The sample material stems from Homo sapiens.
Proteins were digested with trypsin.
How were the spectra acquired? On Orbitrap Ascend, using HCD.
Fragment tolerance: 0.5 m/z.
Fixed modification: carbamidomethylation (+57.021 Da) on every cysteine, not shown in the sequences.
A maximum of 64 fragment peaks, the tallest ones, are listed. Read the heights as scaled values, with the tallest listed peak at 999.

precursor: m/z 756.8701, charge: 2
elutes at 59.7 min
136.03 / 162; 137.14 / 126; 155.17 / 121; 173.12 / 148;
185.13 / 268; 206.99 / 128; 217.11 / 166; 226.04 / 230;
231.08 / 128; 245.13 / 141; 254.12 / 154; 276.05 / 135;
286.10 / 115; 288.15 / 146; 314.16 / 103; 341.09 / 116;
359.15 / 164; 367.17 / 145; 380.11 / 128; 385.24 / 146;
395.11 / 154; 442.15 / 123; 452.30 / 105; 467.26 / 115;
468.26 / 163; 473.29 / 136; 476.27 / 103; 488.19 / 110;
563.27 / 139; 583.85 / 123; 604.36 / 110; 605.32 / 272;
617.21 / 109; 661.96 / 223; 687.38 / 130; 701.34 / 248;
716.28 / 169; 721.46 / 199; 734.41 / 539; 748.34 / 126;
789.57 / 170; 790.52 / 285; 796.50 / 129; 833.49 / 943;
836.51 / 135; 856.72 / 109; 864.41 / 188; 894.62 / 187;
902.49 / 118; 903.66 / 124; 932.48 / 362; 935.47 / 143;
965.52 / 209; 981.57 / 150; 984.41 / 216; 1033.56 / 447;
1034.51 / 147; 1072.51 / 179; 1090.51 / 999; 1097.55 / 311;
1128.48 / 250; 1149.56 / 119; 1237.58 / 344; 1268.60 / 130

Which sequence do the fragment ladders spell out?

A neutral mass of 1511.726 Da follows from the precursor at m/z 756.8701 with charge 2+.

Beginning at water plus a proton (19.018), read the y ions from the C-terminus:
y(n) 185.13: +166.11 = an open gap
y(n) 314.16: +129.03 = E
y(n) 385.24: +71.08 = A
y(n) 442.15: +56.91 = G
y(n) 605.32: +163.17 = Y
y(n) 734.41: +129.09 = E
y(n) 833.49: +99.08 = V
y(n) 932.48: +98.99 = V
y(n) 1033.56: +101.08 = T
y(n) 1090.51: +56.95 = G
y(n) 1237.58: +147.07 = F
Remainder from the last y ion to MH+: 275.15 = maybe C(+57.02) + D, or F + K/Q, or K/Q + M(+15.99); order not shown

b series | from N-terminus | start H+ (1.007):
b(n) 276.05: +275.04 = maybe C(+57.02) + D, or F + K/Q, or K/Q + M(+15.99); order not shown
b(n) 1128.48: +852.43 = an open gap
The last b ion falls 366.24 short of MH+ minus water, which corresponds to an open gap

Together the steps give [275.04]FGTVVEYGAE[166.11], with each open stretch written as its mass.

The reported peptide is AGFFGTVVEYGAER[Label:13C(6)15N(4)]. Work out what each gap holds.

AGF accounts for the 275.04 gap (calc. 275.127).
R[Label:13C(6)15N(4)] accounts for the 166.11 gap (calc. 166.109).
Its calculated mass is 1511.728 Da, and the precursor gives 1511.726.

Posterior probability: 99%
Fragment assignments:
185.13,y1
314.16,y2
385.24,y3
442.15,y4
605.32,y5
734.41,y6
833.49,y7
932.48,y8
1033.56,y9
1090.51,y10
1237.58,y11
721.46,y13²⁺
276.05,b3
1128.48,b11
367.17,y3-H2O
1072.51,y10-H2O
563.27,b6-H2O
452.30,a5
136.03,imm(Y)
1034.51,y9 13C